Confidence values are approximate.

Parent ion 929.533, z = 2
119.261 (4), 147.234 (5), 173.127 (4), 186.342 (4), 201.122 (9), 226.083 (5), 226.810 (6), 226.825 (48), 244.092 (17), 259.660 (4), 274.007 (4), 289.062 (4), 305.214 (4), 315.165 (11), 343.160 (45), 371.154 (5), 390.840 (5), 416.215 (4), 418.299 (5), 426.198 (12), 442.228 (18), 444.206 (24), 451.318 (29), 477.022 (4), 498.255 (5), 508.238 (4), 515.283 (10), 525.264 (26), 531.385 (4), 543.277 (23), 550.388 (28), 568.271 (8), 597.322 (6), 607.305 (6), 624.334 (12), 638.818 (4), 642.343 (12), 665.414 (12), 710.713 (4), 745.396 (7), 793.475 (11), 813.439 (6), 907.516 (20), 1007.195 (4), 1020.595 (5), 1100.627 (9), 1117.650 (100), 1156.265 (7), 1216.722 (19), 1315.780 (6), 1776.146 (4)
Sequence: TVNEVVVPINQDVK(+304.21) (confidence 99%)
Modified residues: a TMTpro tag on K14
Elemental formula: C76[13C]7H141N19[15N]2O26
Calculated mass: 1857.0532 Da
Precursor neutral mass: 1857.051 Da
Peak identities: 451.318: y1; 550.388: y2; 665.414: y3; 793.475: y4; 907.516: y5; 1020.595: y6; 1117.650: y7; 1216.722: y8; 1315.780: y9; 201.122: b2; 315.165: b3; 444.206: b4; 543.277: b5; 642.343: b6; 1100.627: y7-NH3; 426.198: b4-H2O; 525.264: b5-H2O; 624.334: b6-H2O; 173.127: a2; 416.215: a4; 515.283: a5; 226.083: int NE-H2O; 244.092: int NE; 343.160: int VNE; 442.228: int VNEV; 568.271: int PINQD; 305.214: whole tag

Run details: For digestion, trypsin was used. Data acquired on Orbitrap Fusion Lumos.